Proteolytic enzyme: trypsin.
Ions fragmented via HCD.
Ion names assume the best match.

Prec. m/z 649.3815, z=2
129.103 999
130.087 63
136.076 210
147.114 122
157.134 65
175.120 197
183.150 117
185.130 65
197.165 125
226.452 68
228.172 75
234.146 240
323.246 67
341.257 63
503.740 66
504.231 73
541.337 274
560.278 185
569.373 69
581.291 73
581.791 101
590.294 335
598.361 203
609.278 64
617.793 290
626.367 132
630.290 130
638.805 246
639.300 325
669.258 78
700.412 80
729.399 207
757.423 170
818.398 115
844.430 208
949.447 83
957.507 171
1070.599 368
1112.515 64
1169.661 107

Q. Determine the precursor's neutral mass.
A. From (m/z − 1.00728) × 2 we get 1296.748 Da.

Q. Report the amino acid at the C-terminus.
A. K = lysine.

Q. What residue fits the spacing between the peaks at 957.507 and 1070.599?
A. The observed gap, 113.092, agrees with the residue mass of leucine or isoleucine (L/I), 113.084.

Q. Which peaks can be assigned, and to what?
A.
| m/z | ion |
|---|---|
| 147.114 | y1 |
| 234.146 | y2 |
| 541.337 | y5 |
| 598.361 | y6 |
| 729.399 | y7 |
| 844.430 | y8 |
| 957.507 | y9 |
| 1070.599 | y10 |
| 1169.661 | y11 |
| 228.172 | b2 |
| 341.257 | b3 |
| 569.373 | b5 |
| 700.412 | b6 |
| 757.423 | b7 |
| 129.103 | y1-H2O |
| 130.087 | y1-NH3 |
| 323.246 | b3-H2O |

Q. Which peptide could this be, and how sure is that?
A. KVLLDMGPPISK
Est. probability: 99%

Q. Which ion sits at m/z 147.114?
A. The peak at m/z 147.114 belongs to y1, i.e. the last residue (K), charge 1+.

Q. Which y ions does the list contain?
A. y1, y2, y5, y6, y7, y8, y9, y10 and y11.

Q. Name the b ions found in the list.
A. b2, b3, b5, b6 and b7.